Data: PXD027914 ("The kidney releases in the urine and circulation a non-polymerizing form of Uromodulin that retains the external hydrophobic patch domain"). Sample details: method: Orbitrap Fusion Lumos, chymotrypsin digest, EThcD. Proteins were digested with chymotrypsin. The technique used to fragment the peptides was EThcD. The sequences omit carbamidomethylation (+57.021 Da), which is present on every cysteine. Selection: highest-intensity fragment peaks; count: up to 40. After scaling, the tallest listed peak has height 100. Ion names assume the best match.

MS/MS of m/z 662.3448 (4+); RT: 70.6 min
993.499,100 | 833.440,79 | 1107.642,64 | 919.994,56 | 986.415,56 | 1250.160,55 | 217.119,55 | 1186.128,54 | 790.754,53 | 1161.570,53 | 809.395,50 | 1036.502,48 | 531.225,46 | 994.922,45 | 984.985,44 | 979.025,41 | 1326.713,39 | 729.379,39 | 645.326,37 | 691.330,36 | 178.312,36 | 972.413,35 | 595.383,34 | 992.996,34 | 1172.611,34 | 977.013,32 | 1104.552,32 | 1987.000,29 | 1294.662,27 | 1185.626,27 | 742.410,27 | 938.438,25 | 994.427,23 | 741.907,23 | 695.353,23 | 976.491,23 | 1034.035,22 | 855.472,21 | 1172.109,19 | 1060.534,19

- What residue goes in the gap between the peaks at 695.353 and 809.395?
  The spacing of 114.042 matches asparagine (N), whose residue mass is 114.043.

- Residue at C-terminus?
  F, phenylalanine.

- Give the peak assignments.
  z5 (691.330), z11 (1326.713), z12++ (741.907), z14++ (855.472), z15++ (919.994), z16++ (977.013), z17++ (1034.035), z19++ (1172.109), c5 (695.353), c6 (809.395), c7 (938.438), c16++ (979.025), c19++ (1185.626), c19+++ (790.754), c20+++ (833.440), z12++ isotope (742.410), z19++ isotope (1172.611), c19++ isotope (1186.128)

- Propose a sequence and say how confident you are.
  TWYINNEQVRTARPPLREQQF
Chance of being right: 0.99